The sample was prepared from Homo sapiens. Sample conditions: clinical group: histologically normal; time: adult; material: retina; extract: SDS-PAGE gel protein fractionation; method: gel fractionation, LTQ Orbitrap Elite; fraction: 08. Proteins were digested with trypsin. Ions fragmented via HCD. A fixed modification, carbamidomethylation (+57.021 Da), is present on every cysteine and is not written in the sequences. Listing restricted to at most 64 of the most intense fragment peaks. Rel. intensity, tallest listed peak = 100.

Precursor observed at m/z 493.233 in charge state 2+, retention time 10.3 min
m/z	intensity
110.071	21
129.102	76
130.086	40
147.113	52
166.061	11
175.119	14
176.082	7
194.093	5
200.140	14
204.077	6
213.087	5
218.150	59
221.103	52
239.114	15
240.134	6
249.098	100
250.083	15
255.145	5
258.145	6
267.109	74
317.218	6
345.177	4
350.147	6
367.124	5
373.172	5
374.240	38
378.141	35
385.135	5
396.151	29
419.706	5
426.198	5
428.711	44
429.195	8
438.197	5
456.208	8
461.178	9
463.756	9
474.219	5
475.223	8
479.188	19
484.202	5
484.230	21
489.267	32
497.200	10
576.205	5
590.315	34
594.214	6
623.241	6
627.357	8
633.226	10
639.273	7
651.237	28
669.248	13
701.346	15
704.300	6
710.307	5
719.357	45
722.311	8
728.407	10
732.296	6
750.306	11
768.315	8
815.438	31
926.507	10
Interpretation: EHETN(+0.98)GVAK, very strong, 99%
Modifications: deamidation on N5 | Formula: C40H64N12O17 | Monoisotopic mass: 984.4512 Da | Explained intensity: 64% | Protein match: Signal transducer and activator of transcription 1-alpha/beta (STAT1, P42224) | Species: Homo sapiens | Measured neutral mass: 984.451 Da | Residues the ladder does not order: none
Fragment assignments:
mz,ion
110.071,imm. H
129.102,y1-H2O+
130.086,y1-NH3+
147.113,y1+
200.140,y2-H2O+
218.150,y2+
239.114,a2+
267.109,b2+
317.218,y3+
373.172,internal TN(+0.98)GV
374.240,y4+
378.141,b3-H2O+
396.151,b3+
419.706,y8-H2O++
428.711,y8++
479.188,b4-H2O+
484.230,precursor-H2O++
489.267,y5+
497.200,b4+
590.315,y6+
594.214,b5-H2O+
651.237,b6-H2O+
669.248,b6+
701.346,y7-H2O+
719.357,y7+
750.306,b7-H2O+
768.315,b7+